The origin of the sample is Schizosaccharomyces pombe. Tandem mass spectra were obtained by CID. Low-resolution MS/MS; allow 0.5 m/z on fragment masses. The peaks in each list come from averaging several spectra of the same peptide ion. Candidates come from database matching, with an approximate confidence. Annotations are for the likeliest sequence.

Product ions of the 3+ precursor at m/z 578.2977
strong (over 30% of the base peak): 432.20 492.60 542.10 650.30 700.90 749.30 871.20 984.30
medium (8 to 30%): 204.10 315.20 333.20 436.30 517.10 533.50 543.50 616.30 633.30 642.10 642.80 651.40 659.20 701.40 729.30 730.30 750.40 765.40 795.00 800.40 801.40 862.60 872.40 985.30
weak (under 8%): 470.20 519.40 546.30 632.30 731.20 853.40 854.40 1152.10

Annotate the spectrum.
y6 at 650.30; b11 2+ at 542.10; y7 at 749.30; b9 at 871.20; b10 at 984.30; b14 2+ at 700.90; b10 2+ at 492.60; y4 at 432.20; y3 at 333.20; b8 at 800.40; b15 2+ at 765.40; b7 at 729.30; b6 at 616.30; y3-H2O at 315.20; b10 13C at 985.30; y2 at 204.10; y7 13C at 750.40; b9 2+ at 436.30; b11-H2O 2+ at 533.50; y6-NH3 at 633.30; b8 13C at 801.40; b5 at 517.10; y8 at 862.60; b7 13C at 730.30; y15 2+ at 795.00; b9-H2O at 853.40; y5-NH3 at 546.30; y6-H2O at 632.30

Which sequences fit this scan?
GSQDEVIAALVSMVEGK (near certain)

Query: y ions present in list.
y2, y3, y4, y6, y7, y8 and y15.

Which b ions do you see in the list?
b5, b6, b7, b8, b9, b10, b11, b14 and b15.

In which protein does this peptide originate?
Putative glycine--tRNA ligase (grs1, Q10179), residues 618 to 634.